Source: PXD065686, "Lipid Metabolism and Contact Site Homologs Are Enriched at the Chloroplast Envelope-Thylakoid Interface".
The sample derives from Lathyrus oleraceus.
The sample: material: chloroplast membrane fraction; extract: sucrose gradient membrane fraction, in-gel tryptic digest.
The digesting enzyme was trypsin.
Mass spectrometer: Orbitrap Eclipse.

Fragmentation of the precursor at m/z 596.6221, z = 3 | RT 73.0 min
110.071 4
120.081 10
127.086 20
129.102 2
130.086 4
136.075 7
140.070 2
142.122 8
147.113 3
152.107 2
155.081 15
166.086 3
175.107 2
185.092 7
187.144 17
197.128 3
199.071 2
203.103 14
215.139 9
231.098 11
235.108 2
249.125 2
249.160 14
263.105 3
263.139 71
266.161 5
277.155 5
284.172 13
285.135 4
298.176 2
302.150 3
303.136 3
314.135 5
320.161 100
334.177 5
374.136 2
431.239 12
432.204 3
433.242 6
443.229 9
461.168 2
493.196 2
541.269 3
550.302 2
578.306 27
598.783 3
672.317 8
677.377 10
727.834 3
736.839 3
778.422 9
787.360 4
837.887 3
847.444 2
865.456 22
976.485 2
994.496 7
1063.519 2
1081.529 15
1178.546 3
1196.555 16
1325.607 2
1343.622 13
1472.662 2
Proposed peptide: ITTEFDSESTVFFHK - confident
Modifications: none
Formula: C82H118N18O27
Intensity explained: 50%
Bond coverage: 14 of 14
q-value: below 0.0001
Organism: Pisum sativum
Assignments: y4 578.306 | y7 865.456 | a2 187.144 | y10 1196.555 | y9 1081.529 | internal-TT 203.103 | y11 1343.622 | y2 284.172 | y3 431.239 | internal-TE 231.098 | y5 677.377 | F immonium 120.081 | y6 778.422 | b2 215.139 | y11^2 672.317 | y8 994.496 | internal-TT-H2O 185.092 | y2-H2O 266.161 | y13^2 787.360 | H immonium 110.071 | y1-NH3 130.086 | internal-FH 285.135 | y14^2 837.887 | y9^2 541.269 | internal-FFH 432.204 | b2-H2O 197.128 | y12-H2O^2 727.834 | internal-FD 263.105 | y12^2 736.839 | y10^2 598.783 | y10-H2O 1178.546 | y1 147.113 | internal-TEFD 493.196 | y11-H2O 1325.607 | b3-H2O 298.176 | y12 1472.662 | y9-H2O 1063.519 | internal-FD-CO 235.108 | internal-TT-CO 175.107 | y8-H2O 976.485 | y1-H2O 129.102 | y7-H2O 847.444